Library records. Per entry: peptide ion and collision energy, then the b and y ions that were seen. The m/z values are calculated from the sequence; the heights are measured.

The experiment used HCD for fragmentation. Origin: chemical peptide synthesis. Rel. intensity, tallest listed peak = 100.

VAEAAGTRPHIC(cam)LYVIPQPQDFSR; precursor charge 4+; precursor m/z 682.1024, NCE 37
peak_mz = 171.113 | height = 12 | id = b2 / peak_mz = 175.119 | height = 14 | id = y1
peak_mz = 262.151 | height = 3 | id = y2 / peak_mz = 300.155 | height = 8 | id = b3
peak_mz = 371.193 | height = 5 | id = b4 / peak_mz = 375.182 | height = 21 | id = y6 2+
peak_mz = 409.219 | height = 21 | id = y3 / peak_mz = 442.230 | height = 3 | id = b5
peak_mz = 487.738 | height = 3 | id = y8 2+ / peak_mz = 495.759 | height = 13 | id = b10 2+
peak_mz = 499.251 | height = 1 | id = b6 / peak_mz = 524.246 | height = 14 | id = y4
peak_mz = 544.280 | height = 1 | id = y9 2+ / peak_mz = 552.301 | height = 9 | id = b11 2+
peak_mz = 593.814 | height = 2 | id = y10 2+ / peak_mz = 632.317 | height = 52 | id = b12 2+
peak_mz = 652.305 | height = 12 | id = y5 / peak_mz = 688.859 | height = 59 | id = b13 2+
peak_mz = 749.358 | height = 100 | id = y6 / peak_mz = 756.400 | height = 31 | id = b8
peak_mz = 770.390 | height = 43 | id = b14 2+ / peak_mz = 819.925 | height = 15 | id = b15 2+
peak_mz = 974.469 | height = 23 | id = y8 / peak_mz = 990.512 | height = 7 | id = b10
peak_mz = 1103.596 | height = 7 | id = b11 / peak_mz = 1376.710 | height = 2 | id = b13

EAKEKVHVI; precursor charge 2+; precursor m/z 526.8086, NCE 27
peak_mz = 231.170 | height = 48 | id = y2 / peak_mz = 368.229 | height = 12 | id = y3
peak_mz = 411.727 | height = 15 | id = b7 2+ / peak_mz = 426.769 | height = 58 | id = y7 2+
peak_mz = 458.225 | height = 12 | id = b4 / peak_mz = 461.261 | height = 100 | id = b8 2+
peak_mz = 462.287 | height = 36 | id = y8 2+ / peak_mz = 595.393 | height = 9 | id = y5
peak_mz = 724.435 | height = 26 | id = y6 / peak_mz = 822.447 | height = 23 | id = b7
peak_mz = 852.530 | height = 11 | id = y7

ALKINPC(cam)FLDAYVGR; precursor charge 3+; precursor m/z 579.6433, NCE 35
peak_mz = 175.119 | height = 13 | id = y1 / peak_mz = 185.128 | height = 13 | id = b2
peak_mz = 232.140 | height = 12 | id = y2 / peak_mz = 247.640 | height = 1 | id = y4 2+
peak_mz = 270.679 | height = 1 | id = b5 2+ / peak_mz = 313.223 | height = 3 | id = b3
peak_mz = 319.205 | height = 7 | id = b6 2+ / peak_mz = 331.209 | height = 20 | id = y3
peak_mz = 397.214 | height = 1 | id = y7 2+ / peak_mz = 399.221 | height = 3 | id = b7 2+
peak_mz = 426.307 | height = 7 | id = b4 / peak_mz = 472.755 | height = 3 | id = b8 2+
peak_mz = 494.272 | height = 35 | id = y4 / peak_mz = 529.297 | height = 1 | id = b9 2+
peak_mz = 540.350 | height = 30 | id = b5 / peak_mz = 565.309 | height = 61 | id = y5
peak_mz = 599.290 | height = 7 | id = y10 2+ / peak_mz = 637.403 | height = 4 | id = b6
peak_mz = 656.311 | height = 1 | id = y11 2+ / peak_mz = 680.336 | height = 100 | id = y6
peak_mz = 776.901 | height = 5 | id = y13 2+ / peak_mz = 793.420 | height = 41 | id = y7
peak_mz = 797.434 | height = 17 | id = b7 / peak_mz = 940.489 | height = 23 | id = y8
peak_mz = 944.502 | height = 14 | id = b8 / peak_mz = 1100.519 | height = 3 | id = y9
peak_mz = 1197.572 | height = 3 | id = y10

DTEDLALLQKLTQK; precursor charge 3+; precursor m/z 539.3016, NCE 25
peak_mz = 147.113 | height = 2 | id = y1 / peak_mz = 217.082 | height = 22 | id = b2
peak_mz = 275.171 | height = 1 | id = y2 / peak_mz = 309.203 | height = 1 | id = y5 2+
peak_mz = 346.124 | height = 2 | id = b3 / peak_mz = 373.232 | height = 1 | id = y6 2+
peak_mz = 376.219 | height = 3 | id = y3 / peak_mz = 429.774 | height = 4 | id = y7 2+
peak_mz = 461.151 | height = 3 | id = b4 / peak_mz = 486.316 | height = 7 | id = y8 2+
peak_mz = 489.303 | height = 2 | id = y4 / peak_mz = 521.835 | height = 23 | id = y9 2+
peak_mz = 574.235 | height = 1 | id = b5 / peak_mz = 578.377 | height = 18 | id = y10 2+
peak_mz = 617.398 | height = 2 | id = y5 / peak_mz = 635.890 | height = 56 | id = y11 2+
peak_mz = 645.273 | height = 1 | id = b6 / peak_mz = 700.411 | height = 100 | id = y12 2+
peak_mz = 735.396 | height = 1 | id = b13 2+ / peak_mz = 745.457 | height = 4 | id = y6
peak_mz = 750.935 | height = 3 | id = y13 2+ / peak_mz = 758.357 | height = 1 | id = b7
peak_mz = 858.541 | height = 3 | id = y7 / peak_mz = 971.625 | height = 2 | id = y8
peak_mz = 1042.662 | height = 1 | id = y9 / peak_mz = 1155.746 | height = 1 | id = y10

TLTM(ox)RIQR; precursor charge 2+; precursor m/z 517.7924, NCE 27
peak_mz = 175.119 | height = 100 | id = y1 / peak_mz = 215.139 | height = 40 | id = b2
peak_mz = 303.178 | height = 9 | id = y2 / peak_mz = 316.187 | height = 6 | id = b3
peak_mz = 410.727 | height = 9 | id = y6 2+ / peak_mz = 416.262 | height = 10 | id = y3
peak_mz = 860.466 | height = 59 | id = b7

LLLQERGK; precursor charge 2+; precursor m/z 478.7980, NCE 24
peak_mz = 147.113 | height = 2 | id = y1 / peak_mz = 204.134 | height = 2 | id = y2
peak_mz = 227.175 | height = 54 | id = b2 / peak_mz = 309.172 | height = 1 | id = y5 2+
peak_mz = 340.259 | height = 6 | id = b3 / peak_mz = 360.235 | height = 7 | id = y3
peak_mz = 365.714 | height = 67 | id = y6 2+ / peak_mz = 422.256 | height = 36 | id = y7 2+
peak_mz = 468.318 | height = 2 | id = b4 / peak_mz = 489.278 | height = 14 | id = y4
peak_mz = 597.361 | height = 2 | id = b5 / peak_mz = 617.337 | height = 42 | id = y5
peak_mz = 730.421 | height = 100 | id = y6 / peak_mz = 753.462 | height = 3 | id = b6
peak_mz = 810.483 | height = 2 | id = b7 / peak_mz = 843.505 | height = 11 | id = y7

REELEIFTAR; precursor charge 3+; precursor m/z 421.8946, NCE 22
peak_mz = 174.106 | height = 1 | id = y3 2+ / peak_mz = 175.119 | height = 3 | id = y1
peak_mz = 208.100 | height = 1 | id = b3 2+ / peak_mz = 246.156 | height = 8 | id = y2
peak_mz = 247.640 | height = 19 | id = y4 2+ / peak_mz = 264.642 | height = 1 | id = b4 2+
peak_mz = 286.151 | height = 1 | id = b2 / peak_mz = 304.182 | height = 11 | id = y5 2+
peak_mz = 329.164 | height = 4 | id = b5 2+ / peak_mz = 347.204 | height = 44 | id = y3
peak_mz = 385.706 | height = 1 | id = b6 2+ / peak_mz = 415.194 | height = 20 | id = b3
peak_mz = 459.240 | height = 1 | id = b7 2+ / peak_mz = 494.272 | height = 95 | id = y4
peak_mz = 509.764 | height = 1 | id = b8 2+ / peak_mz = 528.278 | height = 40 | id = b4
peak_mz = 607.356 | height = 31 | id = y5 / peak_mz = 657.320 | height = 100 | id = b5
peak_mz = 736.399 | height = 4 | id = y6 / peak_mz = 770.404 | height = 29 | id = b6
peak_mz = 917.473 | height = 1 | id = b7

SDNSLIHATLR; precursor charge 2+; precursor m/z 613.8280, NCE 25
peak_mz = 175.119 | height = 8 | id = y1 / peak_mz = 203.066 | height = 6 | id = b2
peak_mz = 288.203 | height = 4 | id = y2 / peak_mz = 299.177 | height = 2 | id = y5 2+
peak_mz = 317.109 | height = 6 | id = b3 / peak_mz = 355.719 | height = 2 | id = y6 2+
peak_mz = 389.251 | height = 13 | id = y3 / peak_mz = 404.141 | height = 17 | id = b4
peak_mz = 412.261 | height = 5 | id = y7 2+ / peak_mz = 455.777 | height = 11 | id = y8 2+
peak_mz = 460.288 | height = 30 | id = y4 / peak_mz = 512.799 | height = 81 | id = y9 2+
peak_mz = 517.225 | height = 22 | id = b5 / peak_mz = 570.312 | height = 10 | id = y10 2+
peak_mz = 597.347 | height = 100 | id = y5 / peak_mz = 630.309 | height = 12 | id = b6
peak_mz = 710.431 | height = 64 | id = y6 / peak_mz = 767.368 | height = 17 | id = b7
peak_mz = 823.515 | height = 20 | id = y7 / peak_mz = 838.405 | height = 7 | id = b8
peak_mz = 910.547 | height = 13 | id = y8 / peak_mz = 939.453 | height = 4 | id = b9
peak_mz = 1024.590 | height = 4 | id = y9 / peak_mz = 1052.537 | height = 2 | id = b10

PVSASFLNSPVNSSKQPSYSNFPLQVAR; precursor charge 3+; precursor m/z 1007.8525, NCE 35
peak_mz = 175.119 | height = 15 | id = y1 / peak_mz = 197.128 | height = 44 | id = b2
peak_mz = 246.156 | height = 8 | id = y2 / peak_mz = 284.160 | height = 36 | id = b3
peak_mz = 342.214 | height = 1 | id = y6 2+ / peak_mz = 345.224 | height = 6 | id = y3
peak_mz = 355.198 | height = 11 | id = b4 / peak_mz = 442.230 | height = 8 | id = b5
peak_mz = 473.283 | height = 7 | id = y4 / peak_mz = 586.367 | height = 4 | id = y5
peak_mz = 589.298 | height = 6 | id = b6 / peak_mz = 683.420 | height = 43 | id = y6
peak_mz = 702.382 | height = 4 | id = b7 / peak_mz = 816.425 | height = 2 | id = b8
peak_mz = 817.936 | height = 1 | id = y14 2+ / peak_mz = 830.488 | height = 14 | id = y7
peak_mz = 903.457 | height = 3 | id = b9 / peak_mz = 944.531 | height = 13 | id = y8
peak_mz = 1031.563 | height = 21 | id = y9 / peak_mz = 1039.513 | height = 2 | id = b20 2+
peak_mz = 1060.050 | height = 2 | id = y19 2+ / peak_mz = 1103.566 | height = 2 | id = y20 2+
peak_mz = 1160.588 | height = 1 | id = y21 2+ / peak_mz = 1194.627 | height = 12 | id = y10
peak_mz = 1281.659 | height = 11 | id = y11 / peak_mz = 1290.664 | height = 1 | id = y23 2+
peak_mz = 1378.711 | height = 100 | id = y12 / peak_mz = 1506.770 | height = 17 | id = y13
peak_mz = 1634.865 | height = 4 | id = y14 / peak_mz = 1721.897 | height = 4 | id = y15
peak_mz = 1808.929 | height = 3 | id = y16 / peak_mz = 1922.972 | height = 2 | id = y17

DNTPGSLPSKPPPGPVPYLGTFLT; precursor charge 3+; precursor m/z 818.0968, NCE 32
peak_mz = 120.066 | height = 19 | id = y1 / peak_mz = 230.077 | height = 100 | id = b2
peak_mz = 233.150 | height = 45 | id = y2 / peak_mz = 331.125 | height = 55 | id = b3
peak_mz = 485.199 | height = 4 | id = b5 / peak_mz = 572.231 | height = 7 | id = b6
peak_mz = 651.371 | height = 5 | id = y6 / peak_mz = 685.315 | height = 30 | id = b7
peak_mz = 771.402 | height = 10 | id = b16 2+ / peak_mz = 792.445 | height = 6 | id = y15 2+
peak_mz = 884.488 | height = 6 | id = y17 2+ / peak_mz = 901.460 | height = 7 | id = b18 2+
peak_mz = 911.487 | height = 4 | id = y8 / peak_mz = 958.002 | height = 4 | id = b19 2+
peak_mz = 997.495 | height = 4 | id = b10